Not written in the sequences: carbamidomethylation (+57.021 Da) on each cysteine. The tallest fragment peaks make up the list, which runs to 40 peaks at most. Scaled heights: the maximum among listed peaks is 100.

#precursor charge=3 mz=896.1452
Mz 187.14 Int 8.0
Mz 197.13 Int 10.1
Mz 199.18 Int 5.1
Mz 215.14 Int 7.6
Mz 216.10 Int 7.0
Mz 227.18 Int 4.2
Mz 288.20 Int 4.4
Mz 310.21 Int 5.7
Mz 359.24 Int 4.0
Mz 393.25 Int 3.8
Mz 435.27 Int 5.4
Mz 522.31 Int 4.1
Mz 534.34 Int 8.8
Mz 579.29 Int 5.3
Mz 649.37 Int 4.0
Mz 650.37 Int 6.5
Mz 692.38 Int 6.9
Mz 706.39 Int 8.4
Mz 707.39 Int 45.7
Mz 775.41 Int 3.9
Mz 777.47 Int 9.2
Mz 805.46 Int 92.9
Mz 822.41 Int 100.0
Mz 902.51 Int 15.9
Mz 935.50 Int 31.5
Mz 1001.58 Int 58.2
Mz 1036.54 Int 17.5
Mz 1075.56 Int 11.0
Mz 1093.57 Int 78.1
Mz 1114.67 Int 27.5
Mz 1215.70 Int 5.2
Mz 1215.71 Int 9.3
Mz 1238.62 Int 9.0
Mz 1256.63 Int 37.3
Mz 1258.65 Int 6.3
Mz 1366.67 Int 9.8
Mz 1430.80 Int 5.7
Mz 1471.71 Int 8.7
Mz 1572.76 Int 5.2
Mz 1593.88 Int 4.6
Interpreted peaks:
y2 +LR: 288.20
y3 +A: 359.24
y4 +Y: 522.31
y5 +Q: 650.37
y6 +G: 707.39
y7 +N[Deamidated]: 822.41
y8 +I: 935.50
y9 +T: 1036.54
y10 +G: 1093.57
y11 +Y: 1256.63
y13 +SQ: 1471.71
y14 +T: 1572.76
b2 +II: 227.18
b4 +AH: 435.27
b5 +V: 534.34
b6 +D: 649.37
b7 +G: 706.39
b8 +V: 805.46
b9 +P: 902.51
b10 +V: 1001.58
b11 +L: 1114.67
b12 +T: 1215.71
b14 +SQ: 1430.80
b15 +Y: 1593.88
y10-H2O: 1075.56
y11-H2O: 1238.62
y12-H2O: 1366.67
a2: 199.18
a8: 777.47
internal LT-CO: 187.14
internal VP: 197.13
internal LT: 215.14
internal SQ: 216.10
internal PVL: 310.21
Peptide: IIAHVDGVPVLTSQYGTIN[Deamidated]GQYALR (about even); else IIAHVDGVPVLTSQYGTLN[Deamidated]GQYALR (about even)

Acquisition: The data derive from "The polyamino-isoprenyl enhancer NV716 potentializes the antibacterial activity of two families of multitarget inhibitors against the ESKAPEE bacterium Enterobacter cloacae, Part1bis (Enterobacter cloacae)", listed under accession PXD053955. The sample under study is from Enterobacter cloacae. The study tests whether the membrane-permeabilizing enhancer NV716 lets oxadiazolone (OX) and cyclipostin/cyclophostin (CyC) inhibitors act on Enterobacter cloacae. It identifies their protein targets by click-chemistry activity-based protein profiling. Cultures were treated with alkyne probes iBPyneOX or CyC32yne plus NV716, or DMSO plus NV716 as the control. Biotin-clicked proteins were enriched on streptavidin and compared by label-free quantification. Conditions of this sample: strain: ATCC 23355; material: cell lysate; extract: streptavidin enrichment of click-labelled proteins. The sample was digested using trypsin. Data acquired on Q Exactive Plus. Charge deconvolution was applied to those fragments whose charge was readable.